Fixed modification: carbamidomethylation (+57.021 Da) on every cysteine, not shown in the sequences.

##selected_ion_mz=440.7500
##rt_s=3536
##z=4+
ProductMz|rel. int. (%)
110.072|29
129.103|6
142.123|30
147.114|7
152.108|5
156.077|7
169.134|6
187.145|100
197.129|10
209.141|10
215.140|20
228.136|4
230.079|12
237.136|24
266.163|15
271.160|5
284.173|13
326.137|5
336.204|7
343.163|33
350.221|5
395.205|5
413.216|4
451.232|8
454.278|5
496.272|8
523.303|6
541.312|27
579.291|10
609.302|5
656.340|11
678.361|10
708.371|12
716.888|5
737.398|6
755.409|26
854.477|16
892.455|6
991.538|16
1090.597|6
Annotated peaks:
ion	m/z
y1 +K	147.11
y2 +H	284.17
y4 +GL	454.28
y5 +S	541.31
y5++	271.16
y6 +D	656.34
y7 +V	755.41
y8 +V	854.48
y9 +H	991.54
y9++	496.27
y10 +V	1090.60
y13++ +NDI	716.89
b2 +IT	215.14
y1-H2O	129.10
y2-H2O	266.16
y5-H2O	523.30
y7-H2O	737.40
y13-NH3++	708.37
b2-H2O	197.13
a2	187.15
int(VH-CO)	209.14
int(IN)	228.14
int(ND)	230.08
int(VH)	237.14
int(VHV)	336.20
int(IND)	343.16
int(IVH)	350.22
int(SGLH)	395.21
int(HVVD)	451.23
immonium H	110.07
Leading candidate: ITINDIVHVVDSGLHK
Confidence in the match: firm, 99%
Modified residues: none | Molecular formula: C78H130N22O24 | Calculated monoisotopic mass: 1758.9628 Da | Protein match: ATP-dependent RNA helicase DHX30 (DHX30, Q7L2E3) | Protein positions: 738-753 | Stretches of unproven order: I1-T2, N4-I6, G13-L14

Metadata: The sample originates from Homo sapiens. MS2 fragmentation method: HCD.